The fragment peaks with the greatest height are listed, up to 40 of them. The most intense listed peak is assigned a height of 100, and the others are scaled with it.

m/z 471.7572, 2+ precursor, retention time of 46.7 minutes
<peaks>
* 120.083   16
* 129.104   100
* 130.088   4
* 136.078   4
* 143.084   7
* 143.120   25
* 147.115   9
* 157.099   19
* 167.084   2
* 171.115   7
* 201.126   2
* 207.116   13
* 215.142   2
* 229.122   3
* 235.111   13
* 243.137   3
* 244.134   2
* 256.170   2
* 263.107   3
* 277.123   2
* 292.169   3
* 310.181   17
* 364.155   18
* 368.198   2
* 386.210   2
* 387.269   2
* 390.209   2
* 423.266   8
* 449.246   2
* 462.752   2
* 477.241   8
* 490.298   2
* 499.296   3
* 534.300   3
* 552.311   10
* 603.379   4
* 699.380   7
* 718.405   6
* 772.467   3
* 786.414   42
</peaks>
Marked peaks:
m/z 147.115: y1 +K
m/z 310.181: y2 +Y
m/z 423.266: y3 +L
m/z 552.311: y4 +E
m/z 699.380: y5 +F
m/z 786.414: y6 +S
m/z 157.099: b2 +GV
m/z 244.134: b3 +S
m/z 130.088: y1-NH3
m/z 292.169: y2-H2O
m/z 534.300: y4-H2O
m/z 129.104: a2
m/z 462.752: parent-H2O²⁺
m/z 207.116: internal-SF-CO
m/z 215.142: internal-EL-CO
m/z 235.111: internal-SF
m/z 243.137: internal-EL
m/z 277.123: internal-FE
m/z 364.155: internal-SFE
m/z 390.209: internal-FEL
m/z 477.241: internal-SFEL
m/z 120.083: imm F
m/z 136.078: imm Y
First choice: GVSFELYK
Match probability: 99%
PTMs: none
Mass error: +14.9 ppm
Share of listed intensity explained: 80%
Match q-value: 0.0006
From protein: ABC transporter ATP-binding protein (oppD, A0A1D2K3E4)
Residues: 28-35
Taxon: Brochothrix thermosphacta

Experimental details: Experimental condition: material: bacterial cells; medium: meat simulation medium; time: exponential growth phase. The digestion used trypsin. Acquisition details: instrument Q Exactive HF-X, fragmentation HCD.